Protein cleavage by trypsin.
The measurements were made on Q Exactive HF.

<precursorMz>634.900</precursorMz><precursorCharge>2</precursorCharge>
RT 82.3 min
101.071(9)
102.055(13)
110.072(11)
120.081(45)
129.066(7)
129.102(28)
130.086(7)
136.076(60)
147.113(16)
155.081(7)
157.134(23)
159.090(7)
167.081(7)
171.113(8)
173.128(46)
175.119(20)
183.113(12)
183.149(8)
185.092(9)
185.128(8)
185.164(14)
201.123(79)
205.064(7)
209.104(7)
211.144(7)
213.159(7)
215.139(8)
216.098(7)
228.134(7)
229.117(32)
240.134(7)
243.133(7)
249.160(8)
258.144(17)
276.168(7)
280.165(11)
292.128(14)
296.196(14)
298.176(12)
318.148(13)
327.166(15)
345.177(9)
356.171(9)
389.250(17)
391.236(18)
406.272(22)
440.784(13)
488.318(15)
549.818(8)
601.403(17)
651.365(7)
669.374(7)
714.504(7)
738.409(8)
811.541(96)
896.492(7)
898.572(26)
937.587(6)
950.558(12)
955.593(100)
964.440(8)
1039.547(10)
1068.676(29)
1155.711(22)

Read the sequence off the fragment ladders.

Precursor m/z = 634.900, charge = 2+, neutral mass = 1267.785 Da.

y ions, from the C-terminus, starting at water plus a proton (19.018):
y1 175.119: +156.101 = R
y2 276.168: +101.049 = T
y3 389.250: +113.082 = L/I
y4 488.318: +99.068 = V
y5 601.403: +113.085 = L/I
y7 811.541: +210.138 = maybe L/I + P; order not shown
y8 898.572: +87.031 = S
y9 955.593: +57.021 = G
y10 1068.676: +113.083 = L/I
y11 1155.711: +87.035 = S
From the last y ion to the intact peptide (MH+): 113.08 = L/I

What the steps support is LSLGS[210.138]LVLTR; they leave the rest open. I and L are not distinguished.

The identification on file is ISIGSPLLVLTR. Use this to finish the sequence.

210.138 = PL (calculated 210.137)
Its calculated mass is 1267.786 Da, and the precursor gives 1267.785.

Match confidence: 0.99
Fragment ions: 955.59 y9, 811.54 y7, 201.12 b2, 173.13 a2, 1068.68 y10, 898.57 y8, 1155.71 y11, 406.27 y7^2, 175.12 y1, 601.40 y5, 389.25 y3, 258.14 int. SIG, 488.32 y4, 296.20 b3-H2O, 185.16 int. LV-CO, 440.78 y8-H2O^2, 183.11 b2-H2O, 298.18 int. SPL, 280.17 int. SPL-H2O, 185.09 int. SP, 345.18 int. SIGS, 171.11 int. IG, 215.14 int. LT, 183.15 int. PL-CO, 240.13 int. SIG-H2O, 276.17 y2, 167.08 int. SP-H2O, 213.16 int. LV, 211.14 int. PL, 937.59 y9-H2O